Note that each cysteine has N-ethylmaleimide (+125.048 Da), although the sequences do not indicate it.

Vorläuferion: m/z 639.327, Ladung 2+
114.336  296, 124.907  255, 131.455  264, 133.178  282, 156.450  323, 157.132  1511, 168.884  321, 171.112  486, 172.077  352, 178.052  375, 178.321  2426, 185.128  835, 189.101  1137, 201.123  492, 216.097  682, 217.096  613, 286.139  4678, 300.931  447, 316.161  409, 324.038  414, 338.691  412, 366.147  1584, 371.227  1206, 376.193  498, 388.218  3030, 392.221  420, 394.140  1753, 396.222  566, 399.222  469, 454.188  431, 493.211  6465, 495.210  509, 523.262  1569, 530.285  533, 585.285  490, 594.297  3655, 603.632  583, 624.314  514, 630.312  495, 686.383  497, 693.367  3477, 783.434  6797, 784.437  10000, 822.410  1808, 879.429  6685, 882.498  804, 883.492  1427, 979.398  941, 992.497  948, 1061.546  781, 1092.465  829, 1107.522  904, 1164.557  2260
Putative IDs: {"IGDLGEVAFNSR": "confident"}
Formula: C55H88N16O19 | Residues whose order the peaks leave open: N10-R12
Ion assignments: 376.193: y3; 523.262: y4; 594.297: y5; 693.367: y6; 822.410: y7; 879.429: y8; 1164.557: y11; 171.112: b2; 286.139: b3; 399.222: b4; 585.285: b6; 371.227: a4

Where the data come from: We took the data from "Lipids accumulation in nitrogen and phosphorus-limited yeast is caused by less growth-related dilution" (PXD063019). Species in the dataset: Yarrowia lipolytica and Rhodotorula toruloides. Digest: trypsin. Precursors were fragmented using HCD.